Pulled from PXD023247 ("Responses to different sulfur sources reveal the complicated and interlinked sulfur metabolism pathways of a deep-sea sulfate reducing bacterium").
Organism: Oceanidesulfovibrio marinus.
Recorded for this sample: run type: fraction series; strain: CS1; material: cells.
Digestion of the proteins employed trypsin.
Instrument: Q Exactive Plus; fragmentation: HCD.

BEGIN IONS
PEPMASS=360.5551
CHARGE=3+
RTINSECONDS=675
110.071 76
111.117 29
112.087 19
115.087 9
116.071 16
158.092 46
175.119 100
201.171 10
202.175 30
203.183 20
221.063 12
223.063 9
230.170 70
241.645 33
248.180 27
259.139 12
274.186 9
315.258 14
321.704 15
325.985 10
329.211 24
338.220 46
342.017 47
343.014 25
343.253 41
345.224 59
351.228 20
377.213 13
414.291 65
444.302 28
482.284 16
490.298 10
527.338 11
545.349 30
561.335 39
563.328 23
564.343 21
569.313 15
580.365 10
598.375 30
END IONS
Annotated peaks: 175.12 [y1 +R] | 274.19 [y2 +V] | 345.22 [y3 +A] | 482.28 [y4 +H] | 241.65 [y4^2] | 569.31 [y5 +S] | 343.25 [b1 +(tmt)-I] | 414.29 [b2 +A] | 598.38 [b4 +PS] | 158.09 [y1-NH3] | 580.37 [b4-H2O] | 315.26 [a1] | 110.07 [imm H] | 112.09 [imm R-NH3] | 230.17 [intact tag]
Possible identities:
  (tmt)-IAPSHAVR 99%
PTMs: a TMT 6/10/11-plex tag on the N-terminus; Calculated monoisotopic mass: 1078.6450 Da; Share of listed intensity explained: 53%; Cleavages seen: 7 of 7; Cleavage: one end was not made by the enzyme; Residues whose order the peaks leave open: none